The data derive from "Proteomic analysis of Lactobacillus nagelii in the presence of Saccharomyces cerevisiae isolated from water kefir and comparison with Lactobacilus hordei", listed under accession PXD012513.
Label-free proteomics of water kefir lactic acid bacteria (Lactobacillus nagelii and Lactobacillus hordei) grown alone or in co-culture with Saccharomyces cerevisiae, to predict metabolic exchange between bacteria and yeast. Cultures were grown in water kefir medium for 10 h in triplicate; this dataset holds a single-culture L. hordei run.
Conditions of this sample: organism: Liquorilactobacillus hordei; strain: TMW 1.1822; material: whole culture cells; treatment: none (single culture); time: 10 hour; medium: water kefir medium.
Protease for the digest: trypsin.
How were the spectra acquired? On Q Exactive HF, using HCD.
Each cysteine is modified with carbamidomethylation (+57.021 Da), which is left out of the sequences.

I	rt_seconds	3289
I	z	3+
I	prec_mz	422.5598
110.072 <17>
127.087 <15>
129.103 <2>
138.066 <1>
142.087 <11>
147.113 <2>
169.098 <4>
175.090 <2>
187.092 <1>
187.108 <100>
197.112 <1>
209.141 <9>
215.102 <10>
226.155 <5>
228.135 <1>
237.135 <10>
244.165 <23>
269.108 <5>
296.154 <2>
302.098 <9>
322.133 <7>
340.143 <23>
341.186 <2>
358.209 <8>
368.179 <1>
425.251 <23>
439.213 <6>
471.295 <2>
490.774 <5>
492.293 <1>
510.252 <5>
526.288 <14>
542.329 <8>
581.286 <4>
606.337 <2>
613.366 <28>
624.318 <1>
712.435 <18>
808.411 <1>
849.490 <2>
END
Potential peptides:
#1 DVAMHVAAINPK - 0.99
PTMs: none
Explained intensity: 82%
Backbone bonds with an ion: 10 of 11
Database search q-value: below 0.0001
Observed mass: 1264.658 Da
Residues the ladder does not order: D1-V2
Annotated peaks: 147.11 is y(1) +K, 244.17 is y(2) +P, 358.21 is y(3) +N, 471.30 is y(4) +I, 542.33 is y(5) +A, 613.37 is y(6) +A, 712.44 is y(7) +V, 849.49 is y(8) +H, 425.25 is y(8)++, 490.77 is y(9)++ +M, 526.29 is y(10)++ +A, 215.10 is b(2) +DV, 129.10 is y(1)-H2O, 226.16 is y(2)-H2O, 341.19 is y(3)-NH3, 187.11 is a(2), 209.14 is internal-HV-CO, 228.14 is internal-IN, 237.14 is internal-HV, 269.11 is internal-MH, 340.14 is internal-AMH, 439.21 is internal-VAMH, 110.07 is imm. H